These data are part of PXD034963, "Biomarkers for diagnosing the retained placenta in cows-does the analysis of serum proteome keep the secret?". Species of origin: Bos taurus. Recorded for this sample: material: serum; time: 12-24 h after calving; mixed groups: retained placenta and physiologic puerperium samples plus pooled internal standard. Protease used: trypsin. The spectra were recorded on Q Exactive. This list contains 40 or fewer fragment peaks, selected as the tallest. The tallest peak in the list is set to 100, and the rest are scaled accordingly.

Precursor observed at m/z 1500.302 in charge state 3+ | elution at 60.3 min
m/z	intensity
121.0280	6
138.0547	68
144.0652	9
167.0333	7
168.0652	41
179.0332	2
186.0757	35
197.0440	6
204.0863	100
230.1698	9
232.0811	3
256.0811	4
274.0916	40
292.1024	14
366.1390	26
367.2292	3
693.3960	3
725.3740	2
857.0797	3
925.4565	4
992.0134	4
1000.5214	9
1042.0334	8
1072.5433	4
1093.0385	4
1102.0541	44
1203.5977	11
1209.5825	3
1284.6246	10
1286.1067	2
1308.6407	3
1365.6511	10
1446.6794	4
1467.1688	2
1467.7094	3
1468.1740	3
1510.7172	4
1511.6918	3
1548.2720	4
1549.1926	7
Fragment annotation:
b1 367.2292
b4 725.3740
b6 925.4565
b7 1072.5433
b8 1209.5825
b9 1308.6407
b11 1510.7172
HexNAc fragment oxonium 138.0547
HexNAc fragment oxonium 144.0652
HexNAc-2H2O oxonium 168.0652
HexNAc-H2O oxonium 186.0757
HexNAc oxonium 204.0863
HexHexNAc oxonium 366.1390
Y0++ 1000.5214
Y1++ 1102.0541
Y2++ 1203.5977
Y3++ 1284.6246
Y4++ 1365.6511
Y5++ 1446.6794
cleaved tag 230.1698
Plausible peptides: {"[+229.1629]-HTEQAEFHVSDNK[+229.1629] plus an N-glycan near 2499 Da; its composition is open": 0.90}
Measured neutral mass: 4497.884 Da